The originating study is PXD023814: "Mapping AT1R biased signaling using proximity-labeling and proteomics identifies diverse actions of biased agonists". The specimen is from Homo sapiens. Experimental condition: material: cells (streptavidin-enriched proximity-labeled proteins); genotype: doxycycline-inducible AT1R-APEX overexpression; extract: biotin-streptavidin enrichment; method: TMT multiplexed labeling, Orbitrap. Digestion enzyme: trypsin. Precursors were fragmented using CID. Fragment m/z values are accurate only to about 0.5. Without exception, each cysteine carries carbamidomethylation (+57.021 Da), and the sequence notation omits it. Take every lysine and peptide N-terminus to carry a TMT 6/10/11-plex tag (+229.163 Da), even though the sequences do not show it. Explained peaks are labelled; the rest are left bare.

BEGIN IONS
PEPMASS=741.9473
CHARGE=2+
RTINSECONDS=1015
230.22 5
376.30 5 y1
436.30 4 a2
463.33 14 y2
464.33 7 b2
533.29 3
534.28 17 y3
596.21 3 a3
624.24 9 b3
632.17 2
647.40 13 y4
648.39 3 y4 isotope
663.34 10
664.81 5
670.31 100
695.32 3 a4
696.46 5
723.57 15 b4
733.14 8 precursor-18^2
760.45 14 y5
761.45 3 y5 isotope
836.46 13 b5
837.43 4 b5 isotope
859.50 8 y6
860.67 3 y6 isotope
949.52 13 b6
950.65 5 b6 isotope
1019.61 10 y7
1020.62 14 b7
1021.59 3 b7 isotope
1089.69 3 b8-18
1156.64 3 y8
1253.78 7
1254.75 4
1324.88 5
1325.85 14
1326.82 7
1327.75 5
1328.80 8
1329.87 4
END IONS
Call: PHCVLLASK 0.99
Formula: C61[13C]8H117N15[15N]2O16S
Monoisotopic mass: 1481.8794 Da
Precursor error: +0.4 ppm
Intensity explained: 51%
Bond coverage: 8 of 8
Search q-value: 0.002
Protein: Peripheral plasma membrane protein CASK (CASK, O14936)
Order not shown by the fragments: none